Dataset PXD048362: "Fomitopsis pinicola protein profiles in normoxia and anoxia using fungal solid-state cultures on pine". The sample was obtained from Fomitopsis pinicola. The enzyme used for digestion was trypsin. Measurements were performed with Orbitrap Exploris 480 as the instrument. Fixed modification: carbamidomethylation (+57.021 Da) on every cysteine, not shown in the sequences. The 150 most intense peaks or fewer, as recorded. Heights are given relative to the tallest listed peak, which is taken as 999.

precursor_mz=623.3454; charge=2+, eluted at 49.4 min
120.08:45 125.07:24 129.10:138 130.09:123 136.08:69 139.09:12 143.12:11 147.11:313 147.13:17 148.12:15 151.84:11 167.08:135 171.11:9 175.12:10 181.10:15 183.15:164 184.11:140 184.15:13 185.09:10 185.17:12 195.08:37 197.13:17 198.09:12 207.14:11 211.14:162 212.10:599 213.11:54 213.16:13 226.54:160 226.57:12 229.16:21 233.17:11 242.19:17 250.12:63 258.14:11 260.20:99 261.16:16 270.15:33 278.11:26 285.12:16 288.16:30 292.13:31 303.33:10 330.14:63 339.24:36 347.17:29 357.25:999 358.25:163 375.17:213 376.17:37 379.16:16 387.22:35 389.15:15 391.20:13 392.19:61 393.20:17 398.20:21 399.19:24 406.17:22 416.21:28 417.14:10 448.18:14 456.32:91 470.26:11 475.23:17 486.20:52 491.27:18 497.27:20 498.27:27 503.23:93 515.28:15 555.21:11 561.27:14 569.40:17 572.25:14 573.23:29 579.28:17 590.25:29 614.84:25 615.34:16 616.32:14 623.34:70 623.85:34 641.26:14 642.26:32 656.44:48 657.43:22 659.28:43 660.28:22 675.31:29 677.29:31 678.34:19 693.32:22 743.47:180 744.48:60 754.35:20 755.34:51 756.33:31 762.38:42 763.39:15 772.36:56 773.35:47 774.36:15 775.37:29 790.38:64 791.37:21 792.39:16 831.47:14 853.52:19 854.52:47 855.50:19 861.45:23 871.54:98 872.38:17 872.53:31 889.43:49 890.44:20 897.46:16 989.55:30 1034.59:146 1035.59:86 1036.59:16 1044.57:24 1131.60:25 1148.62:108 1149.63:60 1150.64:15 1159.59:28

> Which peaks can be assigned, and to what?
147.11: y1; 260.20: y2; 357.25: y3; 456.32: y4; 569.40: y5; 656.44: y6; 743.47: y7; 871.54: y8; 1034.59: y9; 1148.62: y10; 212.10: b2; 375.17: b3; 503.23: b4; 590.25: b5; 677.29: b6; 790.38: b7; 889.43: b8; 129.10: y1-H2O; 130.09: y1-NH3; 242.19: y2-H2O; 339.24: y3-H2O; 853.52: y8-H2O; 1131.60: y10-NH3; 195.08: b2-NH3; 486.20: b4-NH3; 572.25: b5-H2O; 573.23: b5-NH3; 659.28: b6-H2O; 772.36: b7-H2O; 773.35: b7-NH3; 184.11: a2; 347.17: a3; 475.23: a4; 762.38: a7; 861.45: a8; 614.84: prec-NH3^2+; 623.34: prec^2+; 183.15: internal PL-CO; 185.17: internal LV-CO; 197.13: internal VP; 211.14: internal PL; 213.16: internal LV; 250.12: internal NY-CO; 270.15: internal SSL-H2O; 278.11: internal NY; 288.16: internal SSL; 292.13: internal YQ; 379.16: internal YQS; 387.22: internal SSLV; 406.17: internal NYQ; 416.21: internal QSSL; 136.08: Y immonium; 148.12: y1 13C; 184.15: internal PL-CO 13C; 213.11: b2 13C; 358.25: y3 13C; 376.17: b3 13C; 623.85: prec^2+ 13C; 744.48: y7 13C; 763.39: a7 13C; 774.36: b7-NH3 13C; 872.53: y8 13C; 1035.59: y9 13C; 1036.59: y9 13C2; 1149.63: y10 13C; 1150.64: y10 13C2

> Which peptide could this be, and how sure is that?
PNYQSSLVPLK 99%

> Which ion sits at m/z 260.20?
m/z 260.20 is due to y2, that is, the last 2 residues (LK), charge 1+.

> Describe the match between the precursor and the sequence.
A theoretical m/z of 623.3455 puts the error at -0.2 ppm.

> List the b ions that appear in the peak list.
b2, b3, b4, b5, b6, b7 and b8.